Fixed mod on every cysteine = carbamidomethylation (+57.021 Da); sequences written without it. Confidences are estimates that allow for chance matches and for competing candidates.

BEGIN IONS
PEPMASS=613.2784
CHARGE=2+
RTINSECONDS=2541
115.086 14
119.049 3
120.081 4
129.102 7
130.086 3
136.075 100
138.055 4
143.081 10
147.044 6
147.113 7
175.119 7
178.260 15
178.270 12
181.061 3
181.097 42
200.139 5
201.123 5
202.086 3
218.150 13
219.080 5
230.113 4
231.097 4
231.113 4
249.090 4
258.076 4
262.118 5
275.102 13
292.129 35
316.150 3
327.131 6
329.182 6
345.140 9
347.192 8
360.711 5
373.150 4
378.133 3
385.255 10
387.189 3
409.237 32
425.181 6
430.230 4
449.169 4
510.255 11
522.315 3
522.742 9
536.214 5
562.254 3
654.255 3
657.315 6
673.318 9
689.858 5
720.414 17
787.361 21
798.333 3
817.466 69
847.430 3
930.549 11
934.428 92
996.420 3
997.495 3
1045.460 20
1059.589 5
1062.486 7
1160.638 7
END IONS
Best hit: YQFNYYEAK
Confidence in the match: firm
Alternatives: nothing close
Modified residues: none; Calculated monoisotopic mass: 1224.5451 Da; Source protein: Hyaluronan and proteoglycan link protein 2 (HAPLN2, A0A096MRW4); Order not fixed by the main ion series: none
Matched peaks:
136.075  Y immonium
934.428  y7
292.129  b2
787.361  y6
1045.460  y8-NH3
275.102  b2-NH3
218.150  y2
510.255  y4
673.318  y5
522.742  y8-H2O(2+)
347.192  y3
1062.486  y8
129.102  y1-H2O
147.113  y1
425.181  int. FNY
327.131  int. YY
329.182  y3-H2O
262.118  int. FN
536.214  b4-NH3
201.123  y2-NH3
200.139  y2-H2O
120.081  F immonium
130.086  y1-NH3
Further peaks fit a co-eluting peptide: AASDIAM(ox)TELPPTHPIR, charge 3, m/z 612.65; its peaks: b2 143.081, y1 175.119, b3 230.113, b4 345.140, y3 385.255, y4 522.315, y6 720.414, y7 817.466, y8 930.549, y9 1059.589, y10 1160.638

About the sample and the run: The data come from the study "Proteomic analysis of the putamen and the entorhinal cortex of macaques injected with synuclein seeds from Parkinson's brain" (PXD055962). Experimental condition: organism: Papio (baboon). Proteolysis: trypsin. Fragmentation was carried out by HCD, with Orbitrap Fusion Lumos as the instrument.